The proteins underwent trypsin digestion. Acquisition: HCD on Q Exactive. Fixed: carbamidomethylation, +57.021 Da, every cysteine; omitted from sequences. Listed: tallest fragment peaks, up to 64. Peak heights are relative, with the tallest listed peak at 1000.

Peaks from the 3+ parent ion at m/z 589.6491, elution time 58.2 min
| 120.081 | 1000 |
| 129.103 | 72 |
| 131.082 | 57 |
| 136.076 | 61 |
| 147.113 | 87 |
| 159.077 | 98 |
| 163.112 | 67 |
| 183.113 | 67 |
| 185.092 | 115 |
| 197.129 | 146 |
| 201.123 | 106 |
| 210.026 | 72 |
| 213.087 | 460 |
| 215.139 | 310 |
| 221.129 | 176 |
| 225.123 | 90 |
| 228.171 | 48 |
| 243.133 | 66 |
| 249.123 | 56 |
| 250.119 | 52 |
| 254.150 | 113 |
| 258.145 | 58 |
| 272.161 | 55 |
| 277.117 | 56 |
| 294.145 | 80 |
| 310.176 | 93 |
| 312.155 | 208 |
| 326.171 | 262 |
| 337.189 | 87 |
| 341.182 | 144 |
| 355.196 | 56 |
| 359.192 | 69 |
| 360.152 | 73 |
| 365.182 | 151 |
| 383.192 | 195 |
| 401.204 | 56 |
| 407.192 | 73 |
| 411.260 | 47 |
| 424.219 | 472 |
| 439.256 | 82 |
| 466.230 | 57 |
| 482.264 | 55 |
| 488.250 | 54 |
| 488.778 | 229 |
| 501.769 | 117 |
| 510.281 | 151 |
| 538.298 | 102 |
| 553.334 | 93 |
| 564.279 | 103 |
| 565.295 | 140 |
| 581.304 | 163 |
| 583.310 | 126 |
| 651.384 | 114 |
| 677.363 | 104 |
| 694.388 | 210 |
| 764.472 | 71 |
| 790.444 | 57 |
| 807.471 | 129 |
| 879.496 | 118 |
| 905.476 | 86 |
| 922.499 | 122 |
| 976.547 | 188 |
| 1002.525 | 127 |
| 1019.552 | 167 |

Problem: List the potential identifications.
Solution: ELSAVTFPDIIR(cit)NYK (0.90)

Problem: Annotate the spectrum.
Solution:
120.081  imm F
129.103  y1-H2O
131.082  internal SA-CO
136.076  imm Y
147.113  y1
159.077  internal SA
183.113  internal LS-H2O
185.092  internal PD-CO
201.123  internal LS
213.087  internal PD
215.139  a2
221.129  internal TF-CO
225.123  b2-H2O
243.133  b2
249.123  internal TF
254.150  internal LSA-H2O
258.145  internal SAV
272.161  internal LSA
310.176  y2
312.155  b3-H2O
326.171  internal PDI
359.192  internal SAVT
383.192  b4-H2O
401.204  b4
407.192  y3-NH3
424.219  y3
439.256  internal PDII
482.264  b5-H2O
501.769  y8-NH3++
510.281  y8++
564.279  y4-NH3
581.304  y4
583.310  b6-H2O
677.363  y5-NH3
694.388  y5
790.444  y6-NH3
807.471  y6
905.476  y7-NH3
922.499  y7
1002.525  y8-NH3
1019.552  y8

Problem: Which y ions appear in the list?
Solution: y1, y2, y3, y4, y5, y6, y7 and y8.